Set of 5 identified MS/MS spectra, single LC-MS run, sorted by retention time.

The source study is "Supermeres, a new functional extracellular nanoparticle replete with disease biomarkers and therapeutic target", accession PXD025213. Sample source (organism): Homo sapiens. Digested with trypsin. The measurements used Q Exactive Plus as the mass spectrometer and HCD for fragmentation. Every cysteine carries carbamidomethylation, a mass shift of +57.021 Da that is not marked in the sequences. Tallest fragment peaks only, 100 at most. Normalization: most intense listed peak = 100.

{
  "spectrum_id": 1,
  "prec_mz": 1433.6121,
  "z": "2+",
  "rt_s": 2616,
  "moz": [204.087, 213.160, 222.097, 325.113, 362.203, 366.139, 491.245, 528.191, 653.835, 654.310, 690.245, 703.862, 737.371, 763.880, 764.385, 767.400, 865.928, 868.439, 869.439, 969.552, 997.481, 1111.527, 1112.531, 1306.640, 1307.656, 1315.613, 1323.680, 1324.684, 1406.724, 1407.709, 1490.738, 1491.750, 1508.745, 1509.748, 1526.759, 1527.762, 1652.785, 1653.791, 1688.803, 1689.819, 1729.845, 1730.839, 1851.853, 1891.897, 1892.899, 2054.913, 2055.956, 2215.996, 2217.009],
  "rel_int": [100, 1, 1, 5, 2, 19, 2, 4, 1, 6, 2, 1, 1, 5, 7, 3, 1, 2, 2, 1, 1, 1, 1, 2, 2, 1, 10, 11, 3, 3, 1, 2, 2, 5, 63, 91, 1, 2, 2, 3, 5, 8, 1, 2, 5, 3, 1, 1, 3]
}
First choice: IVN[Glycan:HexNAc2Hex7]ETLYENTK picked at isotope +2 [highly likely]
Species: Homo sapiens
Precursor neutral mass: 2865.210 Da (M+2 peak)
Marked peaks: ox HexNAc (204.087) | b2 (213.160) | y3 (362.203) | ox HexHexNAc (366.139) | y4 (491.245) | ox Hex2HexNAc (528.191) | y5 (654.310) | Y1 2+ (763.880) | Y1 2+ iso1 (764.385) | y6 (767.400) | y7 (868.439) | y7 iso1 (869.439) | y8 (997.481) | y9 (1111.527) | y9 iso1 (1112.531) | Y0 (1323.680) | Y0 iso1 (1324.684) | Y1 (1526.759) | Y1 iso1 (1527.762) | Y2 (1729.845) | Y2 iso1 (1730.839) | Y3 (1891.897) | Y3 iso1 (1892.899) | Y5 (2215.996) | Y5 iso1 (2217.009)

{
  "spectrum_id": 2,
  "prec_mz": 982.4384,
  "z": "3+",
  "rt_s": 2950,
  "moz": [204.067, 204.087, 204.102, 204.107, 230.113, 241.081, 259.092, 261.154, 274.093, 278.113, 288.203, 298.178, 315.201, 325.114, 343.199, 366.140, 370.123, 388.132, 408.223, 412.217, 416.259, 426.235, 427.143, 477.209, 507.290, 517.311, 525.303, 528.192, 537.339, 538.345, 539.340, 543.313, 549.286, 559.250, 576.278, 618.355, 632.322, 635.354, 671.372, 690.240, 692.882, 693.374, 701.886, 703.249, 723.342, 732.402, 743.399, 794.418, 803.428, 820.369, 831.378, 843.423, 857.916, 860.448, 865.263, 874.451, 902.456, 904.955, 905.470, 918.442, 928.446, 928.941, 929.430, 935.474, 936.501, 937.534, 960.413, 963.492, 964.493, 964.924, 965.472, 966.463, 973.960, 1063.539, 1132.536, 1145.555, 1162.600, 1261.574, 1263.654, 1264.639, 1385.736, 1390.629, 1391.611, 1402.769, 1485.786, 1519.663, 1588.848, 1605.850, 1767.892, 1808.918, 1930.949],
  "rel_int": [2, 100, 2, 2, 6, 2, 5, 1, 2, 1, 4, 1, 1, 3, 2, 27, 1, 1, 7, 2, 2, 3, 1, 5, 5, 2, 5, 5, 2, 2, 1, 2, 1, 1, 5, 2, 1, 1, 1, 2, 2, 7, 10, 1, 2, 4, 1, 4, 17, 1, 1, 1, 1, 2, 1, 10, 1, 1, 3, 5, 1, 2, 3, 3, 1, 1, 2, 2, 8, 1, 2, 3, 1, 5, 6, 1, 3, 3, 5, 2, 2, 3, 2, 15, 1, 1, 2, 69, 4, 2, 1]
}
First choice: TGALTVQN[Glycan:HexNAc2Hex7]TTQLR picked at isotope +2 [highly likely]
Species: Homo sapiens
Precursor neutral mass: 2944.293 Da (M+2 peak)
Marked peaks: ox HexNAc (204.087) | b3 (230.113) | y2 (288.203) | a4 (315.201) | b4 (343.199) | ox HexHexNAc (366.140) | y3 (416.259) | b5-H2O (426.235) | y4 (517.311) | b6-H2O (525.303) | ox Hex2HexNAc (528.192) | b6 (543.313) | y5 (618.355) | b7 (671.372) | Y0 2+ (701.886) | y6 (732.402) | Y1 2+ (803.428) | y7-NH3 (843.423) | y7 (860.448) | Y2 2+ (904.955) | Y0 (1402.769) | Y1 (1605.850) | Y2 (1808.918)

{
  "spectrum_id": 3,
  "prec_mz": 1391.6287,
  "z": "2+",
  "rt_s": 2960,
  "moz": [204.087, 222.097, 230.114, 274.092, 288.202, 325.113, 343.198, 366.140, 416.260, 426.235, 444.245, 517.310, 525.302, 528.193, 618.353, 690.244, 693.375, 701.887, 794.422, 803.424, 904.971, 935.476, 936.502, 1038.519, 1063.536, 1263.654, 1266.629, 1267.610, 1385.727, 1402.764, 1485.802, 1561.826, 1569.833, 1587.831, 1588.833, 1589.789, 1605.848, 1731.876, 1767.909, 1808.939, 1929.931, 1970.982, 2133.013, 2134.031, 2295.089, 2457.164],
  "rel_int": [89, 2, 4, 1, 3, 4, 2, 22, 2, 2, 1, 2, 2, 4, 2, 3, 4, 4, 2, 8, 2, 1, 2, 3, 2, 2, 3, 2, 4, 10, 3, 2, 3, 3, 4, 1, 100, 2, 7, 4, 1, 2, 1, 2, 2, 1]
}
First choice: TGALTVQN[Glycan:HexNAc2Hex6]TTQLR picked at isotope +1 [highly likely]
Species: Homo sapiens
Precursor neutral mass: 2781.243 Da (M+1 peak)
Marked peaks: ox HexNAc (204.087) | b3 (230.114) | y2 (288.202) | b4 (343.198) | ox HexHexNAc (366.140) | y3 (416.260) | b5-H2O (426.235) | b5 (444.245) | y4 (517.310) | b6-H2O (525.302) | ox Hex2HexNAc (528.193) | y5 (618.353) | Y0 2+ (701.887) | Y1 2+ (803.424) | Y2 2+ (904.971) | Y0 (1402.764) | Y1 (1605.848) | Y2 (1808.939) | Y3 (1970.982) | Y4 (2133.013) | Y4 iso1 (2134.031) | Y5 (2295.089)

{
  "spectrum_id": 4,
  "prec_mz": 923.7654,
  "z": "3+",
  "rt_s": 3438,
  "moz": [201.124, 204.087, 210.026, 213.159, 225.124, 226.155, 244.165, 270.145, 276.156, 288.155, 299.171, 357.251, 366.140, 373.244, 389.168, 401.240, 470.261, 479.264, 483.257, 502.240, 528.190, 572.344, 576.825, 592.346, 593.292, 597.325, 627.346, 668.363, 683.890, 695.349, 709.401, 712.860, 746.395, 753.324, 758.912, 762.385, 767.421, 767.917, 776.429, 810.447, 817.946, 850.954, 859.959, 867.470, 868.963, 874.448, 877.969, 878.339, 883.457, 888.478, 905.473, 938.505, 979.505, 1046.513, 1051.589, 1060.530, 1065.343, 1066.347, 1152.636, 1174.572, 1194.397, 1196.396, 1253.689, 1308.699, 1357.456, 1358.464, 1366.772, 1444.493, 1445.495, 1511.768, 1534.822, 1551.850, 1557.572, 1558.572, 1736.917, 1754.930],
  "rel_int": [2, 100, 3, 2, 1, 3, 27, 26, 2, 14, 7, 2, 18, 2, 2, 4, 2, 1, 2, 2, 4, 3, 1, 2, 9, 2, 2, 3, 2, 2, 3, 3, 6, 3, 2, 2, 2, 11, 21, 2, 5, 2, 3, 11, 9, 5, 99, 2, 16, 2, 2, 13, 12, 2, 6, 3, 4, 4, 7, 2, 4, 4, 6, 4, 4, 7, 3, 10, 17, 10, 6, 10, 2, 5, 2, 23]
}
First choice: AN[Glycan:HexNAc2Hex5]LTTLAGTHTNIPK picked at isotope +1 [highly likely]
Species: Homo sapiens
Precursor neutral mass: 2768.274 Da (M+1 peak)
Marked peaks: ox HexNAc (204.087) | y2-H2O (226.155) | y2 (244.165) | b3 (299.171) | y3 (357.251) | ox HexHexNAc (366.140) | b5-H2O (483.257) | ox Hex2HexNAc (528.190) | y5 (572.344) | y11 2+ (576.825) | b6-NH3 (597.325) | y12 2+ (627.346) | b7-NH3 (668.363) | y13 2+ (683.890) | y6 (709.401) | Y0 2+ (776.429) | y7 (810.447) | y8 (867.470) | Y1 2+ (877.969) | y9 (938.505) | Y2 2+ (979.505) | y10 (1051.589) | Y3 2+ (1060.530) | y11 (1152.636) | y12 (1253.689) | b13 (1308.699) | y13 (1366.772) | Y0 (1551.850) | Y1 (1754.930)

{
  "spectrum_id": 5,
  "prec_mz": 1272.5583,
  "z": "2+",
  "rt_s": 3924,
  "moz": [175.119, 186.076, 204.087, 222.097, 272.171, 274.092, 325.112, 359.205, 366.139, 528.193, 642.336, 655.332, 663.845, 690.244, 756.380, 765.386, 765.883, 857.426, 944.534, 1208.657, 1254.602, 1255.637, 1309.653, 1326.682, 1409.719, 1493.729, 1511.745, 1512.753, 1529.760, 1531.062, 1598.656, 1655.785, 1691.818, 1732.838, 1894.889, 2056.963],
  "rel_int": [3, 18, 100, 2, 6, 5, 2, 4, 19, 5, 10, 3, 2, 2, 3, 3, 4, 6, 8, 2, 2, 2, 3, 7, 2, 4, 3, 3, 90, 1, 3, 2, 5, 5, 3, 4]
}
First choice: LEN[Glycan:HexNAc2Hex5]ITNPWSPR picked at isotope +1 [highly likely]
Species: Homo sapiens
Precursor neutral mass: 2543.102 Da (M+1 peak)
Marked peaks: y1 (175.119) | ox HexNAc-H2O (186.076) | ox HexNAc (204.087) | y2 (272.171) | y3 (359.205) | ox HexHexNAc (366.139) | ox Hex2HexNAc (528.193) | y5 (642.336) | Y0 2+ (663.845) | y6 (756.380) | y7 (857.426) | Y0 (1326.682) | Y1 (1529.760) | Y2 (1732.838) | Y3 (1894.889)